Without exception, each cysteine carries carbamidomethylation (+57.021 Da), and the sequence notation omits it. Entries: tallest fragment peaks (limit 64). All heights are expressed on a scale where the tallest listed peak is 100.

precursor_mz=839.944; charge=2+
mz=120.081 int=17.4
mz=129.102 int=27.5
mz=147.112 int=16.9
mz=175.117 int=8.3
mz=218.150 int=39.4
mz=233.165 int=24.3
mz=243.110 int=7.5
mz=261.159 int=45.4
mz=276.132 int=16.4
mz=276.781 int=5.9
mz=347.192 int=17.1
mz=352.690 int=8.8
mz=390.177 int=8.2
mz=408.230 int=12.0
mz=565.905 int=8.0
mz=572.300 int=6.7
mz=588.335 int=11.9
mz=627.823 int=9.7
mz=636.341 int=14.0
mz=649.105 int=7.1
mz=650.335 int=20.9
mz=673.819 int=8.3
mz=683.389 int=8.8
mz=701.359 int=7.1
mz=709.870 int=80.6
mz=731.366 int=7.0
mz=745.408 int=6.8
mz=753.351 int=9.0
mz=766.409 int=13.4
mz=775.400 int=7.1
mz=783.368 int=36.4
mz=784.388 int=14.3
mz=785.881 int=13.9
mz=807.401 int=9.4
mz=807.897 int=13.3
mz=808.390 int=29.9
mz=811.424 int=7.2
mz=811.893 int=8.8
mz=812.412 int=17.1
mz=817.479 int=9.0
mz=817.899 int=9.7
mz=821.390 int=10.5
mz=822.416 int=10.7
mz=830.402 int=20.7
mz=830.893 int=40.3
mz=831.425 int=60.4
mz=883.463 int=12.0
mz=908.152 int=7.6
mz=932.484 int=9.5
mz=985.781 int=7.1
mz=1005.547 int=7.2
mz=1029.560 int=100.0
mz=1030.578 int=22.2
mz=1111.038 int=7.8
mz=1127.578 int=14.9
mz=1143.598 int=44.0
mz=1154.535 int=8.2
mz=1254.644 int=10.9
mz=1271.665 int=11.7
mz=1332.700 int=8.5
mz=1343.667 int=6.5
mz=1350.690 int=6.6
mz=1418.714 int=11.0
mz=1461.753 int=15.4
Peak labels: y1 +K (147.11), y2 +A (218.15), y3 +E (347.19), y5 +QI (588.34), y7 +TK (817.48), y9 +PD (1029.56), y10 +N (1143.60), y10++ (572.30), y11 +Q (1271.67), y11++ (636.34), y12 +F (1418.71), y12++ (709.87), y13++ +L (766.41), b2 +FL (261.16), b3 +F (408.23), b5 +QN (650.34), b11 (1332.70), b12 +E (1461.75), b12++ (731.37), y1-H2O (129.10), y11-NH3 (1254.64), y11-NH3++ (627.82), y12-NH3++ (701.36), a2 (233.17), precursor-NH3++ (831.43), int QN (243.11), int FQ (276.13), int FQN (390.18), Imm-F (120.08)
Assignment: FLFQNPDTKQIEAK (0.99)
Molecular formula: C77H119N19O23
Matched intensity: 61%
Precursor neutral mass: 1677.873 Da
Order not fixed by the main ion series: P6-D7, T8-K9, Q10-I11

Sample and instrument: Conditions of this sample: run type: standard. For these spectra the fragmentation method was HCD. No biological sample was used; the peptides were synthesised.